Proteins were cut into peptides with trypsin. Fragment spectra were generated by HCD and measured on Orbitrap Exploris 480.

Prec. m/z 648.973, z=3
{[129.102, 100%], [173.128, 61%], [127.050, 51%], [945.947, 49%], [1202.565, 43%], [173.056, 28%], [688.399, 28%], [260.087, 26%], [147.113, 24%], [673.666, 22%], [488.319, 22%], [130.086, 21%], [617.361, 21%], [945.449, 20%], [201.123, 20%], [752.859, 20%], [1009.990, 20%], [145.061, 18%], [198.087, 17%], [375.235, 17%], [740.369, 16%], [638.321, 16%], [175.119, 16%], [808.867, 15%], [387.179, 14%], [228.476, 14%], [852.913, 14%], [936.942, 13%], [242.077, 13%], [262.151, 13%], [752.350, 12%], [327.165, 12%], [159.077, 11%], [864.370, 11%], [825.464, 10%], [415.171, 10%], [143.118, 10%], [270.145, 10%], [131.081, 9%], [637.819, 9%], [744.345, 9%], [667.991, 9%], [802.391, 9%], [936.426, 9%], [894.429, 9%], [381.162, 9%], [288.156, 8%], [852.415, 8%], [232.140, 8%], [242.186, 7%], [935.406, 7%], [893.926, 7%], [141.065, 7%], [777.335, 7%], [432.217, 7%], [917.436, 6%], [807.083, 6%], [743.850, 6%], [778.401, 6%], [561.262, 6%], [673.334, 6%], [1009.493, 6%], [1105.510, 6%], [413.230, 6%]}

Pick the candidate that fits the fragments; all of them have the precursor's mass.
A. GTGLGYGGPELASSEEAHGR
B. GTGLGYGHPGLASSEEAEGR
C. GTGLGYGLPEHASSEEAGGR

B. b and y ion matches: 5 for A, 12 for B and 6 for C.

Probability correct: 99%
Matched peaks:
* 131.081 = a2
* 141.065 = b2-H2O
* 159.077 = b2
* 175.119 = y1
* 198.087 = b3-H2O
* 232.140 = y2
* 432.217 = y4
* 561.262 = y5
* 777.335 = y7
* 808.867 = y16 2+
* 864.370 = y8
* 893.926 = y18 2+
* 894.429 = y18 2+ isotope
* 935.406 = y9
* 1105.510 = y11
* 1202.565 = y12